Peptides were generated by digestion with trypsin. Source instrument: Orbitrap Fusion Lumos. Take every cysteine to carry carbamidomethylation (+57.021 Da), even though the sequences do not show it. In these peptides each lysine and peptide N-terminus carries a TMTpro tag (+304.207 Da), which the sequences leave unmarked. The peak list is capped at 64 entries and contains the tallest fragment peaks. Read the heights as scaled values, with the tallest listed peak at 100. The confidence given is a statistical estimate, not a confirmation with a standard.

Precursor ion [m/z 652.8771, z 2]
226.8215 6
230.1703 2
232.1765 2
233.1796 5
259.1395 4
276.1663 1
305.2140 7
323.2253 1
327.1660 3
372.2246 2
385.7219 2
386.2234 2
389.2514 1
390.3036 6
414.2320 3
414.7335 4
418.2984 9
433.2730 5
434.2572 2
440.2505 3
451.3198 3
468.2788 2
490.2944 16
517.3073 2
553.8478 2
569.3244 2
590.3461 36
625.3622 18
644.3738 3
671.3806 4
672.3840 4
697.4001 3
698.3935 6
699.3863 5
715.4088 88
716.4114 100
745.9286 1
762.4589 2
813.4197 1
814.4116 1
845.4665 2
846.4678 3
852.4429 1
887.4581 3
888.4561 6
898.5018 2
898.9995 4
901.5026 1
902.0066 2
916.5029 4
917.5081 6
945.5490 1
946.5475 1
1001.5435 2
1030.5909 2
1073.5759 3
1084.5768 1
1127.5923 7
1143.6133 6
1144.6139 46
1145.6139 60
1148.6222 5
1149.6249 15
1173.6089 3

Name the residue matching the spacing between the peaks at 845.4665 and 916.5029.
The step is 71.0364; alanine (A) has residue mass 71.0371 and matches it.

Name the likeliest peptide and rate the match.
IGDPTGALTR (prob. 99%)

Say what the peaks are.
259.1395: y2-NH3
276.1663: y2
305.2140: intact tag
327.1660: internal-PTGA
372.2246: y3-NH3
389.2514: y3
390.3036: a1
418.2984: b1
440.2505: internal-PTGAL
517.3073: y5
590.3461: b3
697.4001: y7-H2O
715.4088: y7
845.4665: b6
887.4581: y9
898.5018: b7-H2O
916.5029: b7